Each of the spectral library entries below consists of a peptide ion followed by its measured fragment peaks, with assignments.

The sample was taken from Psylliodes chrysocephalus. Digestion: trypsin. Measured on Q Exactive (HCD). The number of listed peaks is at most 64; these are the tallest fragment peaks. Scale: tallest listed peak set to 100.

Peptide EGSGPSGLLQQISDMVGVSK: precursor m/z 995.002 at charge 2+
138.055   14
147.113   19 (y1)
175.119   10
204.087   18
212.103   7
216.134   11 (y2-H2O)
223.082   8
234.145   82 (y2)
242.113   9 (int SGP)
242.150   9 (int LQ)
313.115   12 (b4-H2O)
327.203   7
333.213   14 (y3)
355.200   12 (int PSGL)
368.154   8
370.208   7 (int LQQ)
390.235   100 (y4)
468.282   7 (int PSGLL)
469.202   7
479.187   25
481.245   7
489.304   29 (y5)
497.198   28 (b6-H2O)
499.252   7
518.203   7
525.303   6
536.210   57
554.220   35 (b7-H2O)
572.235   7 (b7)
620.344   33 (y6)
649.292   19
657.317   11 (a8)
667.305   72 (b8-H2O)
685.315   21 (b8)
735.376   23 (y7)
762.377   9
780.390   29 (b9-H2O)
798.403   19 (b9)
821.427   7 (y16-NH3(2+))
822.402   78 (y8)
829.944   38 (y16(2+))
858.455   20 (y17(2+))
908.444   15 (b10-H2O)
926.462   11 (b10)
935.488   50 (y9)
977.474   7
985.508   7
985.992   10 (precursor-H2O(2+))
1036.512   8 (b11-H2O)
1046.506   20
1054.526   11 (b11)
1063.545   56 (y10)
1149.583   10 (b12-H2O)
1157.571   8
1167.590   11
1173.602   11 (y11-H2O)
1174.581   34 (y11-NH3)
1191.603   64 (y11)
1269.647   10
1304.689   84 (y12)
1417.763   17 (y13)
1474.795   33 (y14)
1561.825   9 (y15)
1658.891   6 (y16)
Match confidence: 99%